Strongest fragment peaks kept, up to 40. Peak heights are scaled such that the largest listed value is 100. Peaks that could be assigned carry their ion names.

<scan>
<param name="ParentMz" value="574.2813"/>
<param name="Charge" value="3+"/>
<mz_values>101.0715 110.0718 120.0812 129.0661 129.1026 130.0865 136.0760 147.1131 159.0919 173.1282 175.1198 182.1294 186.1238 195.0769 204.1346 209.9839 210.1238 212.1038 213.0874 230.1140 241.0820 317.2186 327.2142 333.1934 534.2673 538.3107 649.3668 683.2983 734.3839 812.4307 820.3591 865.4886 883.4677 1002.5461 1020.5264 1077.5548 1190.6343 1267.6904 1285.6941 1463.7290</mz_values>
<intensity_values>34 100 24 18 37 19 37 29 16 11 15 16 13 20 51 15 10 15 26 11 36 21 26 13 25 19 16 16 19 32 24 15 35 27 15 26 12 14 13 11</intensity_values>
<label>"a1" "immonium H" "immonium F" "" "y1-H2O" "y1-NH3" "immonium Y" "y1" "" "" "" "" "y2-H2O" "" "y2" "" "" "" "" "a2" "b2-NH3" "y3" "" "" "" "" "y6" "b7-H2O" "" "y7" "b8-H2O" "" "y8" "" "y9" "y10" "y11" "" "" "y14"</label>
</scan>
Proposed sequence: QEDGTIGHAYGFQLGK
Match probability: 99%
Other possibilities: n/a
Molecular formula: C76H113N21O25; Monoisotopic mass: 1719.8216 Da; Error: +0.2 ppm; Share of listed intensity explained: 64%; Bond coverage: 10 of 15; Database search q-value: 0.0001; Order not shown by the fragments: Q1-E2, D3-T5, G11-Q13

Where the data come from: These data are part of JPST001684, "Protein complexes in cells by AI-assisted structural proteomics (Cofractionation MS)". The material is from Bacillus subtilis subsp. subtilis str. 168. Sample details: strain: 168. Digestion of the proteins employed trypsin. The data come from Q Exactive.